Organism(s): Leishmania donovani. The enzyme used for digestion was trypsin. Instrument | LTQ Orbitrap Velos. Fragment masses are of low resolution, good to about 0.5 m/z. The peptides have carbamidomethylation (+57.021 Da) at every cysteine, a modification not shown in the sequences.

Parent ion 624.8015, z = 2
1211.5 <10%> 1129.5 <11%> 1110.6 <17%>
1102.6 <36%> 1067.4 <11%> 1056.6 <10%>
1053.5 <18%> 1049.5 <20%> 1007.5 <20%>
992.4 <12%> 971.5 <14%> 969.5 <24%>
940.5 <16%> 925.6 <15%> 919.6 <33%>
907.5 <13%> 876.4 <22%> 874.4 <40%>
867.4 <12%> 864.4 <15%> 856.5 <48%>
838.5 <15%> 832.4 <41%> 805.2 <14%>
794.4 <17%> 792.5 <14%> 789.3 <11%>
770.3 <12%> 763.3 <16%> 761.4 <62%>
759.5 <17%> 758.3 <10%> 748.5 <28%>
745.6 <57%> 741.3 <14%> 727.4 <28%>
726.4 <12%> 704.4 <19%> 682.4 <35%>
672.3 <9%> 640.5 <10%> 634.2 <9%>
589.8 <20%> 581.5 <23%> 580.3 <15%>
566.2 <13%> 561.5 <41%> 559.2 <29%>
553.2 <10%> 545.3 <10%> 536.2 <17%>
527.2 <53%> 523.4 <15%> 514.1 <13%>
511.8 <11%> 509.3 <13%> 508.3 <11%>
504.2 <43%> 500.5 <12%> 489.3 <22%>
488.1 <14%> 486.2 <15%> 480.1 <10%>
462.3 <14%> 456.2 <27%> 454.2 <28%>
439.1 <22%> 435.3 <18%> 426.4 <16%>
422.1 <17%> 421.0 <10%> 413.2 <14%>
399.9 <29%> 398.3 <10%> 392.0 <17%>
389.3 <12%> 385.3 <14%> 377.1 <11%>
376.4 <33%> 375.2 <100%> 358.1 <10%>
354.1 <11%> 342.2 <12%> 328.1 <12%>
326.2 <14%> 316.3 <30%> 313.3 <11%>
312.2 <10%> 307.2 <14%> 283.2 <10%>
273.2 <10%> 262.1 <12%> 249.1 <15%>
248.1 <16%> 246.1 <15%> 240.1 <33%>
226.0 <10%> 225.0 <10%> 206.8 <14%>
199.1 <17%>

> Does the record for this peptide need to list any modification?
No, there is none to report.

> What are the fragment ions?
375.2 y3, 504.2 y4, 704.4 y6, 761.4 y7, 832.4 y8, 919.6 y9, 545.3 b7, 874.4 b10, 971.5 b11, 1102.6 b12, 226.0 b3-17, 312.2 b4-18, 527.2 b7-18, 727.4 b9-18, 856.5 b10-18, 376.4 y3 isotope

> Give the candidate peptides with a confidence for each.
GGQSSAGSLEPMK, almost certain

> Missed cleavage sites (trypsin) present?
None were missed.

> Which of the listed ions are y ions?
y3, y4, y6, y7, y8 and y9.

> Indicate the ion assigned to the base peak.
At m/z 375.2 the ion is y3, which denotes the last 3 residues (PMK), charge 1+.

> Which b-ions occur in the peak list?
b7, b10, b11 and b12.